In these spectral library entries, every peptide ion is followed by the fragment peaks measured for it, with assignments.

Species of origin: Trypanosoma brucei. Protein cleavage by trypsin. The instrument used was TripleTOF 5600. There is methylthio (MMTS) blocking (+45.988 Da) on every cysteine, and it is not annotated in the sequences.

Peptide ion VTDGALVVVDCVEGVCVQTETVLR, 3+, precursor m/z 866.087
110.073 4
120.083 6
129.107 4
143.074 4
175.122 4 y1
176.117 4
195.154 6
221.076 10
229.120 6 internal-VE
242.163 8
257.142 8
261.157 6
288.204 18 y2
291.148 8
300.164 8
306.092 10 internal-GVC
357.196 8
377.118 8
387.280 10 y3
420.304 10
441.207 13
444.206 10 b5
451.168 10
458.239 32
464.250 16 y8-H2O 2+
485.279 10
488.317 20 y4
527.288 12
539.278 11 b6-H2O
555.287 16
557.289 18 b6
586.342 10
611.351 12
617.360 25 y5
628.369 12 a7
639.368 10
649.230 12
650.362 10
656.362 32 b7
660.306 12
670.412 12
691.270 10
702.347 11
714.377 14
718.410 52 y6
719.391 14
727.438 36 a8
728.431 10 a8 isotope
737.401 10 b8-H2O
748.308 12
755.436 22 b8
756.428 12 b8 isotope
757.385 10
758.407 15
780.446 12
800.361 10
800.409 12
822.447 14
840.515 10
846.469 36 y7
847.421 12
848.376 21
848.458 14
854.506 10 b9
897.302 10
902.444 14
913.488 28
916.504 12
939.601 18
945.529 26 y8
973.564 10
1011.499 12 y18-H2O 2+
1012.536 34
1037.510 14
1094.535 100 y9
1094.604 14
1118.525 18 b11
1146.552 8
1193.536 8
1193.629 8 y10
1196.760 14
1199.674 10
1217.559 8 b12
1250.615 50 y11
1275.673 22
1296.701 12
1297.750 6
1298.735 6
1327.717 8
1346.643 8 b13
1379.692 20 y12
1380.652 16
1380.747 4
1403.587 4
1403.661 10 b14
1437.677 6
1464.714 4
1477.718 4
1502.725 12 b15
1652.694 6
Reliability: 99%

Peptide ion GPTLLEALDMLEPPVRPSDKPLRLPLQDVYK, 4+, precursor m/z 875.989
127.086 9 a2
136.077 7 immonium Y
155.082 9 b2
215.137 9 internal-TL
238.119 43 b3-H2O
243.133 9 internal-LE
247.079 6 internal-DM
256.129 51 b3
300.156 8 internal-ALD
306.187 8
310.176 35 y2
312.191 9 internal-PTL
314.170 13 internal-LEA
323.205 17
324.190 19
341.220 25 a4
351.202 39 b4-H2O
360.158 10 internal-LDM
369.211 32 b4
409.243 13 y3
411.188 6
419.267 7
429.200 8 internal-EALD
436.292 11
437.274 8
450.291 7
454.302 35 a5
464.284 32 b5-H2O
480.242 8
482.298 30 b5
498.253 7
524.269 7 y4
560.237 11
583.340 10 a6
586.322 7
593.332 18 b6-H2O
611.342 27 b6
654.381 9 a7
664.373 12 b7-H2O
673.321 10
682.380 30 b7
732.360 7
736.443 6
740.759 10
749.401 51
777.453 7 b8-H2O
795.359 9
795.457 25 b8
878.458 7
903.494 24
910.515 8
941.194 19
964.864 28
991.527 9
1007.427 18
1007.884 46
1041.529 14 b10
1061.638 23
1095.489 11
1100.627 9 y19-H2O 2+
1110.639 21
1122.542 7
1149.615 13
1165.155 7 y20-H2O 2+
1237.598 13
1257.542 15
1283.652 28 b12
1350.678 13
1421.704 12
1469.884 100 y12
1550.726 17
1551.764 7
1663.814 6
1750.959 81 precursor 2+
1810.036 24
1909.091 9
1939.071 7
2072.159 7
2183.210 8
2201.210 14
2218.266 57 y19
2218.277 70
2347.315 32 y20
2411.308 7
2460.389 12 y21
2460.406 14
2482.341 7
2591.421 26
2591.441 20 y22
2611.392 10
2706.452 17
2706.462 51 y23
2819.546 52 y24
2890.586 63 y25
3001.588 7 y26-H2O
3019.628 96 y26
3132.713 56 y27
3245.796 12 y28
3346.834 7 y29
3482.918 8
Reliability: 95%

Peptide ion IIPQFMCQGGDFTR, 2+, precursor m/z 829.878
115.087 1
133.087 3
175.120 1 y1
177.111 1
198.125 2 internal-PQ-CO
199.181 3 a2
226.120 13 internal-PQ
227.177 3 b2
373.187 8 internal-PQF
423.237 6 y3
476.244 1
504.225 2 internal-PQFM
586.334 1
595.283 2 y5
652.311 7 y6
659.261 1 y11-H2O 2+
699.276 1
708.275 6 y12-NH3 2+
716.793 100 y12 2+
763.326 2 y7-NH3
773.331 2 y13 2+
780.361 5 y7
781.278 1 internal-PQFMCQ
812.497 7
929.359 20 y8
958.531 3
1010.346 2
1056.505 1
1060.404 17 y9
1207.467 37 y10
1318.486 2 y11-NH3
1335.539 5 y11
1432.582 27 y12
1658.756 7 precursor
Reliability: 99%